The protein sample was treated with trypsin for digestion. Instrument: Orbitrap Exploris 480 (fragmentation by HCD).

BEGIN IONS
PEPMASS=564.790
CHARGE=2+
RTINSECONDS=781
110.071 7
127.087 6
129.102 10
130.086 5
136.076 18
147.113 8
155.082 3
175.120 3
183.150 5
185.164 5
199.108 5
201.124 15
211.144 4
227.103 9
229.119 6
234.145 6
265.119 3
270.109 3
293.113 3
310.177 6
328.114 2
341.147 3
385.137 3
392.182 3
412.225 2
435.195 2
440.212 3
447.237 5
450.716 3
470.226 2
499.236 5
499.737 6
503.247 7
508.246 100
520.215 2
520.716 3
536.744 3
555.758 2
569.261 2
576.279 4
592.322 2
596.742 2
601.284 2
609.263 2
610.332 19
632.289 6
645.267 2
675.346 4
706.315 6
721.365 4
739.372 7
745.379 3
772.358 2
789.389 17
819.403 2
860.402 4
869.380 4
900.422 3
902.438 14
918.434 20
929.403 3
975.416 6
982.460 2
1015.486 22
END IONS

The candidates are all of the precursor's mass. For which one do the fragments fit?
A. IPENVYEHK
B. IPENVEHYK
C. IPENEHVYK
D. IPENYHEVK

Best fit: B

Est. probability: 0.99
Peak labels: 110.071 [imm H]; 129.102 [y1-H2O]; 130.086 [y1-NH3]; 136.076 [imm Y]; 147.113 [y1]; 183.150 [a2]; 199.108 [PE-CO internal]; 201.124 [VE-CO internal]; 211.144 [b2]; 227.103 [PE internal]; 229.119 [VE internal]; 310.177 [y2]; 341.147 [PEN internal]; 440.212 [PENV internal]; 447.237 [y3]; 450.716 [y7-H2O^2]; 499.236 [y8-H2O^2]; 499.737 [y8-NH3^2]; 508.246 [y8^2]; 569.261 [PENVE internal]; 576.279 [y4]; 675.346 [y5]; 706.315 [PENVEH internal]; 772.358 [y6-NH3]; 789.389 [y6]; 819.403 [b7]; 900.422 [y7-H2O]; 918.434 [y7]; 982.460 [b8]; 1015.486 [y8]